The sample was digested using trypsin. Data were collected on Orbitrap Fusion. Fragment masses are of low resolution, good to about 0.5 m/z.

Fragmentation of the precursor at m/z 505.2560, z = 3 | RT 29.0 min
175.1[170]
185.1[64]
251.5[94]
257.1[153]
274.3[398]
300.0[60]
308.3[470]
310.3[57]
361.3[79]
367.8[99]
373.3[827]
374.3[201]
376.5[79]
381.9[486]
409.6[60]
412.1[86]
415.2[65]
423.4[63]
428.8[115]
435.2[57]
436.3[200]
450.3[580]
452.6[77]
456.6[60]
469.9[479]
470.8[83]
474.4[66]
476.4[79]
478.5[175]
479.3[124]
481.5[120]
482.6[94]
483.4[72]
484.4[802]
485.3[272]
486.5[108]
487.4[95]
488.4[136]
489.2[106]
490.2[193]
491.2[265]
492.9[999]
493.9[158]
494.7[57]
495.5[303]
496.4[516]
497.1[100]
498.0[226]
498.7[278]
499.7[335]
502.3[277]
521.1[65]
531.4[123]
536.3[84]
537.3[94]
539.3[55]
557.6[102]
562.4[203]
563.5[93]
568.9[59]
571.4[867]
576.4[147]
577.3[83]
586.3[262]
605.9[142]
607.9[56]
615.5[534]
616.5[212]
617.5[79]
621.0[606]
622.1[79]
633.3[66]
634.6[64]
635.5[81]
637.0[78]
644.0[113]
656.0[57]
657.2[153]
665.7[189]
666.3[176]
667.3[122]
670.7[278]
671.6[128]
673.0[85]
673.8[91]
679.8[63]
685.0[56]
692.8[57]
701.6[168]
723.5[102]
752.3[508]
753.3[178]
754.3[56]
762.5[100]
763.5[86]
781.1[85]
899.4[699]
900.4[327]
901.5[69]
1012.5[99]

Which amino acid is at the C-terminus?
The residue is arginine (R).

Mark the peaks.
y1 = 175.1, y2 = 274.3, y4 = 502.3, y5 = 615.5, y5(2+) = 308.3, y6 = 762.5, y6(2+) = 381.9, y8(2+) = 490.2, b4 = 536.3, b6 = 752.3, b7 = 899.4, b7(2+) = 450.3, b8 = 1012.5, b10(2+) = 621.0, b11(2+) = 670.7, b8-H2O(2+) = 498.0, y3 or b3 = 373.3, b9-H2O(2+) or y9-H2O(2+) = 562.4, y9(2+) or b9(2+) = 571.4, parent-H2O(3+) = 499.7, y5+i = 616.5, b6+i = 753.3, b7+i = 900.4

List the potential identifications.
KEDYSEFIEVVR
Match confidence: very strong

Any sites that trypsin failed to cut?
The missed-cleavage count is 1, with no cut after K1.

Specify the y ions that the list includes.
y1, y2, y4, y5, y6 and y8.